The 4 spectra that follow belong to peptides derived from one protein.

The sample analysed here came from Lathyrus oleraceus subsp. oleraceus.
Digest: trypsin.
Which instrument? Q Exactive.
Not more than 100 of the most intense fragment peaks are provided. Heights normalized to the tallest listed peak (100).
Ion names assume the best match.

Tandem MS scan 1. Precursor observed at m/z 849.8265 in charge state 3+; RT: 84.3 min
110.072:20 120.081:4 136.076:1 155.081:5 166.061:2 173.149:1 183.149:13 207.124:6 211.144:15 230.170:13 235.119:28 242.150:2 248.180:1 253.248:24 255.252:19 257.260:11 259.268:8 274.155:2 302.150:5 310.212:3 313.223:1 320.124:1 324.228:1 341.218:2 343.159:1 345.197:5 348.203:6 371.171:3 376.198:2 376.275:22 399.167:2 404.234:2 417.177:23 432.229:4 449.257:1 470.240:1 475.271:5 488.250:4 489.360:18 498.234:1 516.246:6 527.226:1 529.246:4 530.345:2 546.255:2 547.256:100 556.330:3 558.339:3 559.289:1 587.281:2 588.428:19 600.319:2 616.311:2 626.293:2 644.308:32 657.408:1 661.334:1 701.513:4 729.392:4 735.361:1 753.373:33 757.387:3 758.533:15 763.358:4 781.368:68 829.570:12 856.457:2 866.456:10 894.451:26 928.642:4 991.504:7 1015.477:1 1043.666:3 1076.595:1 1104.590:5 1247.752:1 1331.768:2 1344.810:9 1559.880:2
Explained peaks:
mz,ion
376.275,y1+
489.360,y2+
588.428,y3+
701.513,y4+
758.533,y5+
829.570,y6+
928.642,y7+
1043.666,y8+
1247.752,y10+
1344.810,y11+
345.197,b1+
432.229,b2+
547.256,b3+
644.308,b4+
781.368,b5+
894.451,b6+
991.504,b7+
1104.590,b8+
529.246,b3-H2O+
626.293,b4-H2O+
763.358,b5-H2O+
404.234,a2+
616.311,a4+
753.373,a5+
866.456,a6+
1076.595,a8+
155.081,internal-PG
183.149,internal-LP-CO
207.124,internal-PH-CO
211.144,internal-LP
235.119,internal-PH
242.150,internal-AGI
302.150,internal-PGF
310.212,internal-PIV
320.124,internal-GFD
324.228,internal-LPI
341.218,internal-VAGI
343.159,internal-DVAG
348.203,internal-PHL
417.177,internal-PGFD
516.246,internal-PGFDV
558.339,internal-PHLPI
587.281,internal-PGFDVA
657.408,internal-PHLPIV
110.072,H immonium
120.081,F immonium
230.170,tag ion
Candidate peptides:
- (tmt)-DSDPHLPIVPGFDVAGIVIK(tmt) (99%)

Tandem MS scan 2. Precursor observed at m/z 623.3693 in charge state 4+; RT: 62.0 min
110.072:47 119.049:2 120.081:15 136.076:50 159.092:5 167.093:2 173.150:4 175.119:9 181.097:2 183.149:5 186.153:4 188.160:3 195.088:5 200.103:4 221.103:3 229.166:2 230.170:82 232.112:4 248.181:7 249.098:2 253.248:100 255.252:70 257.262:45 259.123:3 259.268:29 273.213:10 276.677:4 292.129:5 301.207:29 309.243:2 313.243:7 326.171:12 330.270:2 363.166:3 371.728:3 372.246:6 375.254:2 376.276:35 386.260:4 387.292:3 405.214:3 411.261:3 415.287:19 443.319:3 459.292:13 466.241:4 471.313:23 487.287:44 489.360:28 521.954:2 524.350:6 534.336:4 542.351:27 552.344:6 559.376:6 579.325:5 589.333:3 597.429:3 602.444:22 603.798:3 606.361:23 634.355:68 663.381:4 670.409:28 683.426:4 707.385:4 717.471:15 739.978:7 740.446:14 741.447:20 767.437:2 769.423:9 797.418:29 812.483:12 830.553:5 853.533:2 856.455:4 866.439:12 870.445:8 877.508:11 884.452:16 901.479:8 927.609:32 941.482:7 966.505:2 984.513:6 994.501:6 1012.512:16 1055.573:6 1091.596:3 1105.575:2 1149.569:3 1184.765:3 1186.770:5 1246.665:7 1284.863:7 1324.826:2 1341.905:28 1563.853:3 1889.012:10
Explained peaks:
mz,ion
376.276,y1+
489.360,y2+
602.444,y3+
717.471,y4+
830.553,y5+
927.609,y6+
1284.863,y7+
739.978,y9++
301.207,b1+
487.287,b2+
634.355,b3+
797.418,b4+
884.452,b5+
1012.512,b6+
1149.569,b7+
603.798,b8++
1563.853,b9+
521.954,b9+++
1889.012,b12+
866.439,b5-H2O+
994.501,b6-H2O+
273.213,a1+
459.292,a2+
606.361,a3+
769.423,a4+
856.455,a5+
984.513,a6+
167.093,internal-HG-CO
195.088,internal-HG
326.171,internal-PLD
387.292,internal-GK(tmt)-CO
415.287,internal-GK(tmt)
552.344,internal-HGK(tmt)
683.426,internal-K(tmt)PLD
110.072,H immonium
120.081,F immonium
136.076,Y immonium
159.092,W immonium
230.170,tag ion
Candidate peptides:
- (tmt)-AWFYSQHGK(tmt)PLDILK(tmt) (99%)

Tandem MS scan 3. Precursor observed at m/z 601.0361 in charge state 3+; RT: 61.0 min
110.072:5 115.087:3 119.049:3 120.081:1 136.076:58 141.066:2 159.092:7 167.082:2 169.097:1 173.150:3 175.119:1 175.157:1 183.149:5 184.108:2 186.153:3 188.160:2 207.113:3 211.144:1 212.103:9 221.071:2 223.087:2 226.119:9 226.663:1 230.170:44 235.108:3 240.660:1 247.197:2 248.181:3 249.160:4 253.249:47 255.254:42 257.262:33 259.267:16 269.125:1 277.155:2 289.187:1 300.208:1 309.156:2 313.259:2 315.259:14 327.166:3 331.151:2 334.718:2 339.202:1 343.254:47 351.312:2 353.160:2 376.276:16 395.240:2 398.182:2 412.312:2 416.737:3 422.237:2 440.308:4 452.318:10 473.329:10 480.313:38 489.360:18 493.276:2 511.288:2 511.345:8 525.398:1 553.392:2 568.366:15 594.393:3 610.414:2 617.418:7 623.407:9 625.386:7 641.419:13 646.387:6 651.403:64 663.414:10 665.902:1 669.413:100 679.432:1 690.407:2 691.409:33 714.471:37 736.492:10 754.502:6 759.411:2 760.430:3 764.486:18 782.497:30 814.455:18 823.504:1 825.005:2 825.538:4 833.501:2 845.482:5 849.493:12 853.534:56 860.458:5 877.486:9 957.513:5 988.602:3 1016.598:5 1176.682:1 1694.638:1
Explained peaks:
mz,ion
376.276,y1+
489.360,y2+
617.418,y3+
714.471,y4+
343.254,b1+
480.313,b2+
240.660,b2++
289.187,b3++
691.409,b4+
877.486,b5+
860.458,b5-NH3+
957.513,b6-NH3+
315.259,a1+
452.318,a2+
663.414,a4+
849.493,a5+
339.202,internal-IPQ
398.182,internal-PNW
110.072,H immonium
159.092,W immonium
230.170,tag ion
Candidate peptides:
- (tmt)-LHPNWPIPQLK(tmt) (99%)

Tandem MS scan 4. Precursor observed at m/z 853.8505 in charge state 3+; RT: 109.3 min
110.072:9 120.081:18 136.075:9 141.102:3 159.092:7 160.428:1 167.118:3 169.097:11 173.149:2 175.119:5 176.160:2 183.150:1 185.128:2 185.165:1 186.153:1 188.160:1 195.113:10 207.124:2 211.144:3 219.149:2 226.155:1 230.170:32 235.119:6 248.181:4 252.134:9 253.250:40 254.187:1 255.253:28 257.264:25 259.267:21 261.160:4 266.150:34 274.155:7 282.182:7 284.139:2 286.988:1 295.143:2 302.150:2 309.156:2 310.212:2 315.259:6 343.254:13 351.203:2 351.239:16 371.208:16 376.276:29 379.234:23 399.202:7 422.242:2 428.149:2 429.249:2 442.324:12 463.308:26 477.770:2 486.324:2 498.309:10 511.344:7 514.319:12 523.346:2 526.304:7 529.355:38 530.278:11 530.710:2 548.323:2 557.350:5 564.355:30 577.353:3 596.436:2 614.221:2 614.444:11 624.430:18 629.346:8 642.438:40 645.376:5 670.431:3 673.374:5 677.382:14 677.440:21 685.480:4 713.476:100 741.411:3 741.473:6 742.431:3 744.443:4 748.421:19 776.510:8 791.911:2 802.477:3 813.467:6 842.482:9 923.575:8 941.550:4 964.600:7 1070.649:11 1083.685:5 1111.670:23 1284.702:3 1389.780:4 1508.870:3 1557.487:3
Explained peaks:
mz,ion
376.276,y1+
463.308,y2+
564.355,y3+
677.440,y4+
776.510,y5+
923.575,y6+
1070.649,y7+
343.254,b1+
442.324,b2+
529.355,b3+
642.438,b4+
713.476,b5+
964.600,b8+
1111.670,b9+
511.344,b3-H2O+
624.430,b4-H2O+
315.259,a1+
614.444,a4+
685.480,a5+
141.102,internal-AP-CO
167.118,internal-PP-CO
169.097,internal-AP
185.128,internal-IA
195.113,internal-PP
252.134,internal-PPG
261.160,internal-IF
266.150,internal-APP
282.182,internal-IAP
295.143,internal-FF
302.150,internal-PGF
379.234,internal-IAPP
399.202,internal-PPGF
429.249,internal-PAIF
526.304,internal-PPAIF
673.374,internal-PPAIFF
120.081,F immonium
230.170,tag ion
Candidate peptides:
- (tmt)-IVSIAPPGFPPAIFFVLTSK(tmt) (99%)
Looks chimeric with: (tmt)-NGIYAPHWNINANSLLYVIR (3+, m/z 853.13): y1+ 175.119, b3+ 514.319, b4+ 677.382, b5+ 748.421, y12+ 1389.780

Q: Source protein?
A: Enoyl reductase (ER) domain-containing protein (KIW84_012628, A0A9D5BI80, Pisum sativum).

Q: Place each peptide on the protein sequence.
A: AWFYSQHGKPLDILK (21-35), LHPNWPIPQLK (36-46), DSDPHLPIVPGFDVAGIVIK (73-92), IVSIAPPGFPPAIFFVLTSK (256-275).

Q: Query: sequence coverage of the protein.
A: 20% coverage, from 66 of 328 residues.